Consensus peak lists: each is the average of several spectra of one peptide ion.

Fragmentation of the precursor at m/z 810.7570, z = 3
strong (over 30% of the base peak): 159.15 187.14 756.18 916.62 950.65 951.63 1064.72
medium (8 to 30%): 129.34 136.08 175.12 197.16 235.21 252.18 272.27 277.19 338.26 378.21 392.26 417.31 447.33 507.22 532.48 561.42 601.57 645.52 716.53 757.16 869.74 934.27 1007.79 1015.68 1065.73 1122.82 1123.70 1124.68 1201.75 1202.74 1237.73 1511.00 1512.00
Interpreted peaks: [(159.15, "a2"), (175.12, "y1"), (187.14, "b2"), (417.31, "b4 or y3-H2O"), (532.48, "y4"), (601.57, "y10^2"), (645.52, "y5"), (716.53, "y6"), (756.18, "y13^2"), (869.74, "y15^2"), (934.27, "y16^2"), (950.65, "y8"), (951.63, "y8+i"), (1007.79, "y17^2"), (1064.72, "y9"), (1065.73, "y9+i"), (1122.82, "y19^2"), (1201.75, "y10"), (1202.74, "y10+i"), (1511.00, "y13"), (1512.00, "y13+i")]
Likeliest peptide: SVDDFEVQPVIHNPHALPLFR, probability 99%
PTMs: none
Molecular formula: C112H168N30O31
Matched intensity: 68%
Bonds covered: 12 of 20
Order taken from the database: S1-V2, V7-Q8, P9-I11, P14-H15, P18-F20

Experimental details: Organism of origin: Zea mays. Ions fragmented via HCD. Fragment masses are of low resolution, good to about 0.5 m/z.